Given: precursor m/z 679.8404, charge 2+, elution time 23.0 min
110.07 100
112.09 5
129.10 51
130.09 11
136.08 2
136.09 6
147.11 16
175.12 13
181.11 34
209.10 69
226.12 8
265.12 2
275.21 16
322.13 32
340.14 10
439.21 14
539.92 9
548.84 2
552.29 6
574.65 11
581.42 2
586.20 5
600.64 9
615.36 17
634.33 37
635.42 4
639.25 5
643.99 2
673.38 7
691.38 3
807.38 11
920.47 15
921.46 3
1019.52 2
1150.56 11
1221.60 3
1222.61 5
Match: HAMVLGTSGDDKK
Certainty: 99%
Chemical formula: C56H95N17O20S | Monoisotopic mass: 1357.6660 Da | Bonds covered: 6 of 12 | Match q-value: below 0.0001 | Order taken from the database: H1-A2, G6-D11
Interpreted peaks: 147.11 [y_1 +K], 275.21 [y_2 +K], 807.38 [y_8], 920.47 [y_9 +L], 1019.52 [y_10 +V], 209.10 [b_2 +HA], 340.14 [b_3 +M], 439.21 [b_4 +V], 552.29 [b_5 +L], 129.10 [y_1-18], 130.09 [y_1-17], 322.13 [b_3-18], 181.11 [a_2], 110.07 [imm. H]

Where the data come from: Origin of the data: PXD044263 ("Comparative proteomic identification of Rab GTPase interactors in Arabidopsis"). This sample is of Arabidopsis thaliana origin. Recorded for this sample: strain: Col-0; material: roots; treatment: naphthyl acetic acid; dose: 5 µM; time: 3 days after treatment (17 days growth); medium: 0.3x Murashige and Skoog, 1% sucrose, liquid; extract: anti-GFP co-immunoprecipitation of crosslinked microsomes. For digestion, trypsin was used. Acquisition was done on Q Exactive.